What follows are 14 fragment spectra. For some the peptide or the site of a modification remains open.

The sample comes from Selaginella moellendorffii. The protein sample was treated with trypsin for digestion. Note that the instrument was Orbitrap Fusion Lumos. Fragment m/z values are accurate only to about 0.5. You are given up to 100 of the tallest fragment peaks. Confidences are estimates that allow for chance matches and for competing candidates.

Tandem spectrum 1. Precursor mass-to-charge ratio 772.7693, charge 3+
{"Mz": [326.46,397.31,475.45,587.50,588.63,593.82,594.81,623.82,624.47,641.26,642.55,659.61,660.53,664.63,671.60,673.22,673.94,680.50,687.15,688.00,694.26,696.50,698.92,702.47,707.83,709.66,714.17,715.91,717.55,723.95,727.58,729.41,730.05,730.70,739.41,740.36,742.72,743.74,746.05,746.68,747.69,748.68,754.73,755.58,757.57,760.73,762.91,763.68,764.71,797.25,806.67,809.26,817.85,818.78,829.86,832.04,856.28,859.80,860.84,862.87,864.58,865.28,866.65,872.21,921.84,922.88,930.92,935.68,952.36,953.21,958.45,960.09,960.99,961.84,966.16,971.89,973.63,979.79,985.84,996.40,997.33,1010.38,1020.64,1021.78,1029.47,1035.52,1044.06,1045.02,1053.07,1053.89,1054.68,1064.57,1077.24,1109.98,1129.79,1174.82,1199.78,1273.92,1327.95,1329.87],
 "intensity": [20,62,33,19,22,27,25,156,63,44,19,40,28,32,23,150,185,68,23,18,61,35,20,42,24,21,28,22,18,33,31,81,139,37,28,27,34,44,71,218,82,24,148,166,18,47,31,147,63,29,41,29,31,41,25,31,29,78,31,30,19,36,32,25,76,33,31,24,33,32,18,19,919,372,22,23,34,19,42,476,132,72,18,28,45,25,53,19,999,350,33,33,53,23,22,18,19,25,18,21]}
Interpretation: VLIAPVVDHGQEQALSALQSLK
Probability: 0.99
Mods: none | Precursor error: +0.5 ppm | Bonds covered: 9 of 21 | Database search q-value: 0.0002 | Precursor neutral mass: 2315.286 Da | Order not fixed by the main ion series: V1-L2, P5-D8, G10-Q11, E12-L15, A17-L18, Q19-K22
Fragment matches: b3 at 326.46 | b4 at 397.31 | y4 at 475.45 | y6 at 659.61 | y13^2 at 687.15 | b14^2 or y7-NH3 at 729.41 | y7 at 746.68 | y7 13C at 747.69 | y14^2 at 755.58 | y18^2 at 960.99 | y19^2 at 996.40 | y20^2 at 1053.07 | b11 at 1129.79

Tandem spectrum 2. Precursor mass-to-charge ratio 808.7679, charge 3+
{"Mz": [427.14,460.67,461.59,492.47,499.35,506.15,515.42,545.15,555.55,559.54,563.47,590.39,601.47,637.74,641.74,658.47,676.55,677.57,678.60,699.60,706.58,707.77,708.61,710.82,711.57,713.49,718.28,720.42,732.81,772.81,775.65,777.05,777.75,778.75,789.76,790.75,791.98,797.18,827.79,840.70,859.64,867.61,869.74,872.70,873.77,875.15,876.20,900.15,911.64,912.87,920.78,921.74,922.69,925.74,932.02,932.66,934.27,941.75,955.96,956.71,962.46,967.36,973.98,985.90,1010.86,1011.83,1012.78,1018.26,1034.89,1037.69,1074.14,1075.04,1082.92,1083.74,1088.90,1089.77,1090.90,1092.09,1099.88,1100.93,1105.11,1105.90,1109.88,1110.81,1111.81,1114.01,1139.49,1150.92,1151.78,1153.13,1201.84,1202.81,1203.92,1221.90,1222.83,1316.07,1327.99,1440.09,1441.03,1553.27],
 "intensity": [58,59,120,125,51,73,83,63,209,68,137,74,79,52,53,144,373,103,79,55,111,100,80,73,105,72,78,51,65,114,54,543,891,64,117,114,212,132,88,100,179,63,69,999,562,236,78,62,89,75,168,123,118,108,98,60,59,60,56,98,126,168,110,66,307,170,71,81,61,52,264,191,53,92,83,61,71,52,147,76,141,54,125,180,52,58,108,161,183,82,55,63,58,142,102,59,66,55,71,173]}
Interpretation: VVGDQVLEAVVSENLPVLATDEK
Probability: 0.65
Competing matches: AIGDQILEAVVSENLPVLATDEK (confidence 0.30)
The evidence is split between these peptides.
Precursor neutral mass: 2423.282 Da
Fragment matches (best match): y4 at 492.47 | b11^2 at 555.55 | y5 at 563.47 | y12^2 or y6-H2O at 658.47 | y6 at 676.55 | y6 13C at 677.57 | b7 at 711.57 | y7 at 775.65 | b15^2 at 777.05 | b8 at 840.70 | y8 at 872.70 | y8 13C at 873.77 | b17^2 at 875.15 | b9 at 911.64 | b18^2 at 932.02 | b19^2 at 967.36 | y9 at 985.90 | b10 at 1010.86 | b10 13C at 1011.83 | y10 at 1099.88 | y10 13C at 1100.93 | b11 at 1109.88 | y21^2 at 1114.01 | b14 at 1440.09

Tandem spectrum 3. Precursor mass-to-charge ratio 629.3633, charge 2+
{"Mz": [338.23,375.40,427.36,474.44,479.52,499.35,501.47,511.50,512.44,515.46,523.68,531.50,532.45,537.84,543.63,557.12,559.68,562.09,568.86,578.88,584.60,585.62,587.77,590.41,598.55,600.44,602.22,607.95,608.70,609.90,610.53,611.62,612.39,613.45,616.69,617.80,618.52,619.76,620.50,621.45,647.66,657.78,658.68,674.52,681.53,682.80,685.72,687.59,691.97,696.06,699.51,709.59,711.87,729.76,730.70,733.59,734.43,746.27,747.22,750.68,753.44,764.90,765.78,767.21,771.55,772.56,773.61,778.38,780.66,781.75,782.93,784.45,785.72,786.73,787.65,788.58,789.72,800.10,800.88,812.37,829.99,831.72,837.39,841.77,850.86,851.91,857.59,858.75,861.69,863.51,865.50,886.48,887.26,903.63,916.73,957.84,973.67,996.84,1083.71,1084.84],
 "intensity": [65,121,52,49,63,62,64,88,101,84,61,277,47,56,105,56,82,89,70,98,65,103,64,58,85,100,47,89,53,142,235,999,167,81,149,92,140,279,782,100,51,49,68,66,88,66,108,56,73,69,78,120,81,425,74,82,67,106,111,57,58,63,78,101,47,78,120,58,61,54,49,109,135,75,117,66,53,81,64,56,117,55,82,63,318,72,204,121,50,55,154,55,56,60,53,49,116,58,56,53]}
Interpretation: EASIGAVVGVLSR
Probability: 0.99
Mods: none | Precursor error: +2.5 ppm | Bonds covered: 7 of 12 | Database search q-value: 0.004 | Precursor neutral mass: 1256.712 Da | Order not fixed by the main ion series: E1-I4, G5-A6
Fragment matches: y3 at 375.40 | y4 at 474.44 | b6-H2O at 511.50 | y5 at 531.50 | y5 13C at 532.45 | b7-H2O at 610.53 | precursor-H2O^2 at 620.50 | b8-H2O at 709.59 | y7 at 729.76 | y7 13C at 730.70 | b9 at 784.45 | y9 at 857.59 | y9 13C at 858.75 | b11 at 996.84 | b12 at 1083.71

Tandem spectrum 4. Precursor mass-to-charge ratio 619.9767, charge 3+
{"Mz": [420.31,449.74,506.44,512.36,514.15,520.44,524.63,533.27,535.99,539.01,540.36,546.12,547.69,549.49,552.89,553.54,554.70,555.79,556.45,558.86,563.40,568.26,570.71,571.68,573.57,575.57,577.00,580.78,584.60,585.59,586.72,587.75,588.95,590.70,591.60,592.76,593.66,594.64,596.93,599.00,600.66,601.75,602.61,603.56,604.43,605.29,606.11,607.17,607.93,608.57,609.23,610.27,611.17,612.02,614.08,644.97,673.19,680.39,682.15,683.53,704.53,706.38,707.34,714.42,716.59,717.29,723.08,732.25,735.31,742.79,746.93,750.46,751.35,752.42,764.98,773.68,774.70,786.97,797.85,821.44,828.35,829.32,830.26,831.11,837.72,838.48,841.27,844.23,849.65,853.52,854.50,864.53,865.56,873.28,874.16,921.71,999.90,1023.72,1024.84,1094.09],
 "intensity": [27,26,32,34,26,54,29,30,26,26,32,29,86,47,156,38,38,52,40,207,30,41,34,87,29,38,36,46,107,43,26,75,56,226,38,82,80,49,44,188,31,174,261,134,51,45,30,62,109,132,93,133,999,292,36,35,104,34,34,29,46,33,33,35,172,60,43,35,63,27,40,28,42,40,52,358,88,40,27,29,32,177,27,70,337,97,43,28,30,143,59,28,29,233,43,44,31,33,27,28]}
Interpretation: IAQNSINSAM(ox)EGIHATGK
Probability: 0.90
Mods: oxidation on M10 | Precursor error: +1.7 ppm | Bonds covered: 4 of 17 | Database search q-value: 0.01 | Precursor neutral mass: 1856.908 Da | Order not fixed by the main ion series: S5-K18
Fragment matches: y16^3 at 558.86 | b6-H2O or y6-NH3 at 609.23 | b6-NH3 at 610.27 | y13^2 or b13^2 at 673.19 | y14^2 at 716.59 | y15^2 at 773.68 | y16^2 at 837.72 | y17^2 at 873.28

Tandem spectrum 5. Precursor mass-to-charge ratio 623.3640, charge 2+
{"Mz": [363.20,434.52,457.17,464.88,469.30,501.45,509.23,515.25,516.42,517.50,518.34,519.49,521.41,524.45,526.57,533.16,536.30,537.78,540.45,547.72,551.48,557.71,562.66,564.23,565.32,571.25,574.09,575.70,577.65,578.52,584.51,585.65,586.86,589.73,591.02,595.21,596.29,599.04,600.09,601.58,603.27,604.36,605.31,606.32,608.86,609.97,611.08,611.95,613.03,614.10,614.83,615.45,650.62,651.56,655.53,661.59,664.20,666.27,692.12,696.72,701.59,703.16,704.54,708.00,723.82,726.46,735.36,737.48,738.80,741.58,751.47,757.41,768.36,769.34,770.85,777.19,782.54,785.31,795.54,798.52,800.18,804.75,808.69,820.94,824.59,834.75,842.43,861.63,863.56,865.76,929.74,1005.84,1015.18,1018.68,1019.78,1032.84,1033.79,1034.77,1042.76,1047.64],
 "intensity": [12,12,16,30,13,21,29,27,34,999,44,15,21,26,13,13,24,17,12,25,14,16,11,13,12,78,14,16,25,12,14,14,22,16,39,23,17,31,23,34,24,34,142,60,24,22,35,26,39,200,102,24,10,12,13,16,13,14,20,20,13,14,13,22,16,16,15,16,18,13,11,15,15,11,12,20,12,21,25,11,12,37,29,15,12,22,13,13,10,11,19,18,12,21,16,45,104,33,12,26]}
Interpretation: VLPQASSVFLGK
Probability: 0.95
Mods: none | Precursor error: +0.5 ppm | Bonds covered: 2 of 11 | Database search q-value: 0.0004 | Precursor neutral mass: 1244.713 Da | Order not fixed by the main ion series: V1-L2, P3-Q4, A5-K12
Fragment matches: y10^2 at 517.50 | precursor-H2O^2 at 614.10 | y8 at 808.69 | y10 at 1033.79 | y10 13C at 1034.77

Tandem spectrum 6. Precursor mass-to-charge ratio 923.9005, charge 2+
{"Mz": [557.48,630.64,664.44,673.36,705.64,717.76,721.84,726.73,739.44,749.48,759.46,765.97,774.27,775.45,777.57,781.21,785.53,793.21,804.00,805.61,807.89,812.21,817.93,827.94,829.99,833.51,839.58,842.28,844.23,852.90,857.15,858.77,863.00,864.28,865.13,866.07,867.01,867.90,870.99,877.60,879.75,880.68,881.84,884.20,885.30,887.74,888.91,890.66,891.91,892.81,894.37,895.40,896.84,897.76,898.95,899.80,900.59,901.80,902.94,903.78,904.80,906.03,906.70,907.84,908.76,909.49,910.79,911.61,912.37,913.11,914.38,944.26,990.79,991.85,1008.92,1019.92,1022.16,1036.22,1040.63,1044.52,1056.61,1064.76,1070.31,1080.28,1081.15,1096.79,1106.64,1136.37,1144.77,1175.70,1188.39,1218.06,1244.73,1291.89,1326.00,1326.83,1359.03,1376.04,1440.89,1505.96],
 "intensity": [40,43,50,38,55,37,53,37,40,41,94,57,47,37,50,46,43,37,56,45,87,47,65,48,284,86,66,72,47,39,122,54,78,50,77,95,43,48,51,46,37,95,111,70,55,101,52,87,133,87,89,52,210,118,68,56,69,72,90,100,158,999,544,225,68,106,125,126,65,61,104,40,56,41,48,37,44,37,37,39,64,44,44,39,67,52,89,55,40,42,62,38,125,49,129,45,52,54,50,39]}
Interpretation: FMQDPM(ox)EIYVDDEAK
Probability: 0.85
Competing matches: none of these (confidence 0.15)
Mods: oxidation on M6 | Precursor error: +3.4 ppm | Bonds covered: 0 of 14 | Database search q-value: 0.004 | Precursor neutral mass: 1845.786 Da | Order not fixed by the main ion series: F1-K15
Fragment matches: nothing assigned

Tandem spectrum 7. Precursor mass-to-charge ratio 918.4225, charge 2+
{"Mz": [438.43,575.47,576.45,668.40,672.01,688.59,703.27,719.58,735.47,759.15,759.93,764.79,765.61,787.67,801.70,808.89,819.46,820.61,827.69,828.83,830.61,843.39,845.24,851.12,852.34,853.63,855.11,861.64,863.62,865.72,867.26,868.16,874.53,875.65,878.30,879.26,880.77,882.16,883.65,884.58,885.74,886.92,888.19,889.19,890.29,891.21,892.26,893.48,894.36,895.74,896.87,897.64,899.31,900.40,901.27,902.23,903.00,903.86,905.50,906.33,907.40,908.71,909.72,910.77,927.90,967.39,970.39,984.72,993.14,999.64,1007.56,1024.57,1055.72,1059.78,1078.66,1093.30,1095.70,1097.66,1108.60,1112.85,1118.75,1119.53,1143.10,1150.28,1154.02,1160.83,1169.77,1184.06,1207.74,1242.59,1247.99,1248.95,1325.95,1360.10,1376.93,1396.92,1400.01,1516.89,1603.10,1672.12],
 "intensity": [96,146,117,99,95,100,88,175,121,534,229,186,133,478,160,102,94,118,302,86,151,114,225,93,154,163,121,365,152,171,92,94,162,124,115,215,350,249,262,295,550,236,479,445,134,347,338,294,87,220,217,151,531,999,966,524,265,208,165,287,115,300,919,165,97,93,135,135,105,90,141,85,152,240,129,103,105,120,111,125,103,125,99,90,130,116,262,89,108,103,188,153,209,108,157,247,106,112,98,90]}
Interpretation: ESQDESTGNSLLHGFSK
Probability: 0.99
Mods: none | Precursor error: -1.6 ppm | Bonds covered: 3 of 16 | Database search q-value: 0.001 | Precursor neutral mass: 1834.830 Da | Order not fixed by the main ion series: E1-N9, S10-L12, G14-K17
Fragment matches: y4 at 438.43 | y5 at 575.47 | b7-H2O at 759.15 | y8 at 888.19 | precursor-H2O^2 at 909.72

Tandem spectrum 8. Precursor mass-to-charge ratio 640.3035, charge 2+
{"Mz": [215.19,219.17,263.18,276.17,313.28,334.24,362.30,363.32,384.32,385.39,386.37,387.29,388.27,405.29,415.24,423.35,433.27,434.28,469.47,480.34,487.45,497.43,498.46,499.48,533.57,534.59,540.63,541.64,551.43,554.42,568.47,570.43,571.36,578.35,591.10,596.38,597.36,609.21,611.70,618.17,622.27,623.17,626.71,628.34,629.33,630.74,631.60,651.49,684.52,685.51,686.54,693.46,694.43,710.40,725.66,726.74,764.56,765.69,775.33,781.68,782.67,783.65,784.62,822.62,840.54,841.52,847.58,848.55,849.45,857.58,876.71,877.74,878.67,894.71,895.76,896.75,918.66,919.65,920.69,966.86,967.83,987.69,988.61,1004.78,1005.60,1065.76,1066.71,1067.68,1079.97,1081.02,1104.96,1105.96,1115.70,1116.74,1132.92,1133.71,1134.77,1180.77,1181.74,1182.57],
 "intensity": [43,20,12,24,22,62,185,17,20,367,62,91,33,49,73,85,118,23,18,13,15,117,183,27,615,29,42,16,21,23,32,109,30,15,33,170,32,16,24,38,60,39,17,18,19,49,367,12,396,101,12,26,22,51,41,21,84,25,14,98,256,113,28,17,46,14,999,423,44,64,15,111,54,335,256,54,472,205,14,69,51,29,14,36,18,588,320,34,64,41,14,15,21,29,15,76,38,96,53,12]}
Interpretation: VDFAYNFFEK
Probability: 0.99
Mods: none | Precursor error: +0.3 ppm | Bonds covered: 9 of 9 | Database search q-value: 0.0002 | Precursor neutral mass: 1278.592 Da | Order not fixed by the main ion series: none
Fragment matches: b2 at 215.19 | y2 at 276.17 | b3 at 362.30 | b3 13C at 363.32 | y3 at 423.35 | b4 at 433.27 | b4 13C at 434.28 | y8^2 at 533.57 | a5 at 568.47 | y4 at 570.43 | y4 13C at 571.36 | b5 at 596.38 | b5 13C at 597.36 | precursor-H2O^2 at 631.60 | y5 at 684.52 | y5 13C at 685.51 | b6-NH3 at 693.46 | b6 at 710.40 | b7-NH3 at 840.54 | b7-NH3 13C at 841.52 | y6 at 847.58 | y6 13C at 848.55 | b7 at 857.58 | y7 at 918.66 | y7 13C at 919.65 | b8-NH3 at 987.69 | b8-NH3 13C at 988.61 | b8 at 1004.78 | b8 13C at 1005.60 | y8 at 1065.76 | y8 13C at 1066.71 | b9-H2O at 1115.70 | b9-NH3 at 1116.74 | b9 at 1133.71 | b9 13C at 1134.77 | y9 at 1180.77 | y9 13C at 1181.74

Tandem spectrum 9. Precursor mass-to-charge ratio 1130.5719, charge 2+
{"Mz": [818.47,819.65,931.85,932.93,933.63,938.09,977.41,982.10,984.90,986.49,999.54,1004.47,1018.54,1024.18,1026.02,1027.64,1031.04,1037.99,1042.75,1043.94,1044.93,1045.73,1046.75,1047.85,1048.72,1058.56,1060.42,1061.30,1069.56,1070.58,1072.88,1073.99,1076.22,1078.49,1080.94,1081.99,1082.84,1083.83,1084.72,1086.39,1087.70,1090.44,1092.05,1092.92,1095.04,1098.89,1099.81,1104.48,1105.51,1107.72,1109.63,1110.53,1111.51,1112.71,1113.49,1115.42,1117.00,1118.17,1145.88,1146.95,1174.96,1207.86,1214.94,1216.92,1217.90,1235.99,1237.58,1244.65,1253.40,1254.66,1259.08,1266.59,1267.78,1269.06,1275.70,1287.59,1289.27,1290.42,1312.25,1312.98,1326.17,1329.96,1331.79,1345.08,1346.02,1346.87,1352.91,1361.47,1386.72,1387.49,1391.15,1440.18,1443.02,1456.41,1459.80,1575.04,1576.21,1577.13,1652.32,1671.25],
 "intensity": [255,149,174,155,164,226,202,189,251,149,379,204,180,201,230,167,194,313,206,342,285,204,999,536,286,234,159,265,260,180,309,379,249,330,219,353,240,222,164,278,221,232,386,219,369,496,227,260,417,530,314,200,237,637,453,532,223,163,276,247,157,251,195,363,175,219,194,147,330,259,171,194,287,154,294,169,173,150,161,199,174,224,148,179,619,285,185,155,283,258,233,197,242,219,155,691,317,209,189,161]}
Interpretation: LGGGSSNITQEAVDLQVDETVK
Probability: 0.90
Mods: none | Precursor error: +2.7 ppm | Bonds covered: 7 of 21 | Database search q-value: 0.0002 | Precursor neutral mass: 2259.129 Da | Order not fixed by the main ion series: L1-I8, T9-Q10, Q16-K22
Fragment matches: y7 at 818.47 | y7 13C at 819.65 | y8 at 931.85 | b11-NH3 at 1027.64 | y9 at 1046.75 | y9 13C at 1047.85 | y10 at 1145.88 | y10 13C at 1146.95 | b13 at 1214.94 | y11 at 1216.92 | y11 13C at 1217.90 | b14 at 1329.96 | y12 at 1346.02 | y12 13C at 1346.87 | b15 at 1443.02 | y14 at 1575.04 | y14 13C at 1576.21

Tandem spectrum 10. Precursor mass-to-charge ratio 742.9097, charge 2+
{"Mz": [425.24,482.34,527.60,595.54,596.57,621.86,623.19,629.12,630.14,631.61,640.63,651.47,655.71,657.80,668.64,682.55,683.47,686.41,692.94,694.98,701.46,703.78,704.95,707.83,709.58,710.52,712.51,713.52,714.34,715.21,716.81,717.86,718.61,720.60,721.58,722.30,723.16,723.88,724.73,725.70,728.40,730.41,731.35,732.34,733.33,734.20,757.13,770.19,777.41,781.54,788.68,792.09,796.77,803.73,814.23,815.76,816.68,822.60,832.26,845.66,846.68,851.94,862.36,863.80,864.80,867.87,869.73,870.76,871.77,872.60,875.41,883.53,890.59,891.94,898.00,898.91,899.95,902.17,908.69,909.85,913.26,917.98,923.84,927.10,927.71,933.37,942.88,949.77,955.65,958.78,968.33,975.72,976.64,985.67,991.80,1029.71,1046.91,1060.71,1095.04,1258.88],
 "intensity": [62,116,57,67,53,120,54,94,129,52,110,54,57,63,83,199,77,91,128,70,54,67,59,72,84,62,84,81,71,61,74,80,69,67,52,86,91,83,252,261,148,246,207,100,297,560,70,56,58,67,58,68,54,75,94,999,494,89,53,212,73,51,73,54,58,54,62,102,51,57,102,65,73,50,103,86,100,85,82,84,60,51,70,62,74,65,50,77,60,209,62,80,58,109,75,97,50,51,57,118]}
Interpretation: IITQALYSLGYSR
Probability: 0.99
Mods: none | Precursor error: +0.9 ppm | Bonds covered: 8 of 12 | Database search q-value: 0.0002 | Precursor neutral mass: 1483.805 Da | Order not fixed by the main ion series: T3-Q4, Y11-R13
Fragment matches: y4 at 482.34 | b5 at 527.60 | y5 at 595.54 | y11^2 at 630.14 | b6 at 640.63 | y6 at 682.55 | y6 13C at 683.47 | precursor-H2O^2 at 734.20 | b7 at 803.73 | y7 at 845.66 | y7 13C at 846.68 | b8-H2O at 872.60 | y8 at 958.78 | y9 at 1029.71 | b10 at 1060.71 | y11 at 1258.88

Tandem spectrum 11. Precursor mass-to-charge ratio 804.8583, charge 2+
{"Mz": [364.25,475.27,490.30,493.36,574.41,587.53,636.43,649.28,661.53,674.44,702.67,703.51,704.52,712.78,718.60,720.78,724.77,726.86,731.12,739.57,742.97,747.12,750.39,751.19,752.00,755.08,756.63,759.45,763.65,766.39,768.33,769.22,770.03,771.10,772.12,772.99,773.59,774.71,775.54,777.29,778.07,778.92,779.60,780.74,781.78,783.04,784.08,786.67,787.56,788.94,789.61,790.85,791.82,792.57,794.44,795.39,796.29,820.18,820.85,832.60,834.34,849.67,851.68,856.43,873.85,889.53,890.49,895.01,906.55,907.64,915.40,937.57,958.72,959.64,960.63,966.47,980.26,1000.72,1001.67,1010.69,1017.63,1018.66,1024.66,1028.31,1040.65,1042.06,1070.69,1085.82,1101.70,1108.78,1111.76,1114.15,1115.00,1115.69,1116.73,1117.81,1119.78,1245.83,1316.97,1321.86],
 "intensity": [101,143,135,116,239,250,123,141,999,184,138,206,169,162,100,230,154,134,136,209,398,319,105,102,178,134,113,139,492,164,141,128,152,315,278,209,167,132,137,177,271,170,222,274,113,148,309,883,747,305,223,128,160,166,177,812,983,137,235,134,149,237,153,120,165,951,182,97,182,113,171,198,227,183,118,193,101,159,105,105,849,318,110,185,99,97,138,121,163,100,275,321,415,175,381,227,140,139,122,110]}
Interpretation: EYAEVQGENVEDAR
Probability: 0.99
Mods: none | Precursor error: -2.7 ppm | Bonds covered: 7 of 13 | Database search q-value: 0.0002 | Precursor neutral mass: 1607.702 Da | Order not fixed by the main ion series: E1-A3, N9-V10, E11-R14
Fragment matches: b3 at 364.25 | b4-H2O at 475.27 | y4 at 490.30 | b4 at 493.36 | b5-H2O at 574.41 | y6 or b6-NH3 at 703.51 | b7-H2O at 759.45 | precursor-H2O^2 at 796.29 | y7 at 832.60 | y8 at 889.53 | y8 13C at 890.49 | b8 at 906.55 | b8 13C at 907.64 | y9 at 1017.63 | y9 13C at 1018.66 | b10-H2O at 1101.70 | y10 at 1116.73 | y10 13C at 1117.81 | y11 at 1245.83

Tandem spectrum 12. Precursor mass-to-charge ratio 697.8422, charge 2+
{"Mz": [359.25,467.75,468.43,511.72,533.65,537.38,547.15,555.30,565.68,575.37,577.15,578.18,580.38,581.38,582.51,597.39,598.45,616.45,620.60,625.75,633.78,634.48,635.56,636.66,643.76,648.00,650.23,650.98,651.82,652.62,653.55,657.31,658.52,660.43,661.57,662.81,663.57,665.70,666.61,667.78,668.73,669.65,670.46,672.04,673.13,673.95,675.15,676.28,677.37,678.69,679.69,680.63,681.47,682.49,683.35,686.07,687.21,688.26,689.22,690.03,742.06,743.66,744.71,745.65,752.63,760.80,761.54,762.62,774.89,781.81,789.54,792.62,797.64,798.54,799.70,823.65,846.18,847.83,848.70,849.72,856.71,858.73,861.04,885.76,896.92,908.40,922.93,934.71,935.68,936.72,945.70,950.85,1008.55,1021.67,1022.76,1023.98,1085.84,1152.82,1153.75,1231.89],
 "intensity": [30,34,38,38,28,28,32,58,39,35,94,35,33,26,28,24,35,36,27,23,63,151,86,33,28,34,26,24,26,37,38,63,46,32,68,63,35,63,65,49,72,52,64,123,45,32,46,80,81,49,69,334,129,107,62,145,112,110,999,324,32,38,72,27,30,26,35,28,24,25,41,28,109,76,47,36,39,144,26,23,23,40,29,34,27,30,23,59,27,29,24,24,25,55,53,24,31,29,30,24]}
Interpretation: EIMSHYPLNYK
Probability: 0.99
Mods: none | Precursor error: -0.1 ppm | Bonds covered: 4 of 10 | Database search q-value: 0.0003 | Precursor neutral mass: 1393.670 Da | Order not fixed by the main ion series: E1-I2, M3-H5, L8-K11
Fragment matches: y4 at 537.38 | y9^2 at 577.15 | y5 at 634.48 | precursor-H2O^2 at 689.22 | y6 at 797.64

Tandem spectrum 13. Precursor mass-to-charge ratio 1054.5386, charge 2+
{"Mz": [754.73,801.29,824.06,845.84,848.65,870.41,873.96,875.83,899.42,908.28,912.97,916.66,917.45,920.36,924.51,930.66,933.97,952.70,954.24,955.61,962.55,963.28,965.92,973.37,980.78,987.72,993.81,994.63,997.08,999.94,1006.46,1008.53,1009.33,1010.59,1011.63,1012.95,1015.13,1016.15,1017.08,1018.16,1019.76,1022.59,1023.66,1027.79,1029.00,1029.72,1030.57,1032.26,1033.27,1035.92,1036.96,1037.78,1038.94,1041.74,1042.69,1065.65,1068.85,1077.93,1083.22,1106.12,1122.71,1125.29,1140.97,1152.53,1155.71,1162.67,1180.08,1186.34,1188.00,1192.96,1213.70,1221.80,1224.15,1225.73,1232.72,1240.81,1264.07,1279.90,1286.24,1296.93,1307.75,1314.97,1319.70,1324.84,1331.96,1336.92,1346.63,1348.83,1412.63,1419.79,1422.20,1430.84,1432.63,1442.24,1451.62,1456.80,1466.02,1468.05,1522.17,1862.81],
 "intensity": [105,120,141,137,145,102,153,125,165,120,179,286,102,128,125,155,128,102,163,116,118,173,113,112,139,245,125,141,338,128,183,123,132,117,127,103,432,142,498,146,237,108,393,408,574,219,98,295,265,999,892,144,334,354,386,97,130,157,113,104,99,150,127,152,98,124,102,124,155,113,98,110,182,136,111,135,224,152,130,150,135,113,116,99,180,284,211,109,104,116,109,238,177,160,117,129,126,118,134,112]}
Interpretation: SVLITEEGYEAAEEILDVK
Probability: 0.90
Mods: none | Precursor error: +2.6 ppm | Bonds covered: 5 of 18 | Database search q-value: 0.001 | Precursor neutral mass: 2107.063 Da | Order not fixed by the main ion series: S1-E6, Y9-E10, A12-K19
Fragment matches: y8 at 916.66 | y9 at 987.72 | y11 at 1279.90 | y12 at 1336.92 | y13 at 1466.02

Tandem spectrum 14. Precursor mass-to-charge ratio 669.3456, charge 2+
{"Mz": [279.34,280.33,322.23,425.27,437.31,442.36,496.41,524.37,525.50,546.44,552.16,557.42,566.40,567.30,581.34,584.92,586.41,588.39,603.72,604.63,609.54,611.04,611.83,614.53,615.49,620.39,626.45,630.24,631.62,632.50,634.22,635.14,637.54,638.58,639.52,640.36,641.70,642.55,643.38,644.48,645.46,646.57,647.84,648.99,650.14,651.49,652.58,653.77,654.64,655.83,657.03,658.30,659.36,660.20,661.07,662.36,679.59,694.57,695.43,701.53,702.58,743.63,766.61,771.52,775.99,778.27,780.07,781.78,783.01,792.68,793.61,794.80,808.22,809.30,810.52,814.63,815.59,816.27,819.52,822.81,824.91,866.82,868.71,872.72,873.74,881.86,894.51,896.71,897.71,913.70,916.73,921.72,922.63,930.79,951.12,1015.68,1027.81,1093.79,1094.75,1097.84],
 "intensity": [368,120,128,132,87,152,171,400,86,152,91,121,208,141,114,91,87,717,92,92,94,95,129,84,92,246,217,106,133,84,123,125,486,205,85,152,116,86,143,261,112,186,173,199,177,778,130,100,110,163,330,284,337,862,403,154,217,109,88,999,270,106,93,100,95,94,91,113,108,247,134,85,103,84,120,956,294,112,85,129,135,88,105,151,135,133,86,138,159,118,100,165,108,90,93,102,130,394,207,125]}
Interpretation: YFNVIGSDPLGR
Probability: 0.99
Mods: none | Precursor error: -0.7 ppm | Bonds covered: 6 of 11 | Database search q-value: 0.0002 | Precursor neutral mass: 1336.677 Da | Order not fixed by the main ion series: Y1-N3, P9-R12
Fragment matches: b3 at 425.27 | y4 at 442.36 | a4 at 496.41 | b4 at 524.37 | b4 13C at 525.50 | y5 at 557.42 | b5-NH3 at 620.39 | y6-H2O at 626.45 | b5 at 637.54 | b5 13C at 638.58 | y6 at 644.48 | y6 13C at 645.46 | precursor-H2O^2 at 660.20 | b6 at 694.57 | y7 at 701.53 | y7 13C at 702.58 | y8 at 814.63 | y8 13C at 815.59 | y9 at 913.70